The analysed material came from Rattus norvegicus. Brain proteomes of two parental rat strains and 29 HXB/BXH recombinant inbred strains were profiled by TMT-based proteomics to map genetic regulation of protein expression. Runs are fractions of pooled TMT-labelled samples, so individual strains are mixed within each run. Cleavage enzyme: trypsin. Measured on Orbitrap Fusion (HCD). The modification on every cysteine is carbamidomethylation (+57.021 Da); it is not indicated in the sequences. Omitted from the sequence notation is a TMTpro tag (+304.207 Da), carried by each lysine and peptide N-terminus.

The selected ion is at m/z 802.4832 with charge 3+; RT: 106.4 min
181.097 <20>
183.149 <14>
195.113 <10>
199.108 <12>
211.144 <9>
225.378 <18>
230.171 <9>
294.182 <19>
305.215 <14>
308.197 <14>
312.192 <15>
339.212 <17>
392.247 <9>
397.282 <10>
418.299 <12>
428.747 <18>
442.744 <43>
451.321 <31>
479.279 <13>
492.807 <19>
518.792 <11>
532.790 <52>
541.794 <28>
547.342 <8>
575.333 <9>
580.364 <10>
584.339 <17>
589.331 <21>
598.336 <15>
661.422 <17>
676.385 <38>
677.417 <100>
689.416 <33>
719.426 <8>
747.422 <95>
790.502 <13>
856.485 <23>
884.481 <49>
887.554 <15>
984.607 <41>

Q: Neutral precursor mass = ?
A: A neutral mass of 2404.428 Da follows from (m/z − 1.00728) × 3.

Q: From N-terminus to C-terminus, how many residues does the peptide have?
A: 16 residues in total.

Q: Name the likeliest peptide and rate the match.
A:
1. LEEAHPTLIIPPLPEK, 99%

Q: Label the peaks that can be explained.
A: 451.321 y1, 580.364 y2, 677.417 y3, 339.212 y3(2+), 790.502 y4, 887.554 y5, 984.607 y6, 492.807 y6(2+), 418.299 b1, 547.342 b2, 676.385 b3, 747.422 b4, 884.481 b5, 442.744 b5(2+), 541.794 b7(2+), 598.336 b8(2+), 532.790 b7-H2O(2+), 589.331 b8-H2O(2+), 719.426 a4, 856.485 a5, 181.097 internal PT-H2O, 183.149 internal IP-CO, 195.113 internal PP, 199.108 internal PT, 211.144 internal IP, 294.182 internal PTL-H2O, 308.197 internal IPP, 312.192 internal PTL, 305.215 whole tag

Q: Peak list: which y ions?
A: y1, y2, y3, y4, y5 and y6.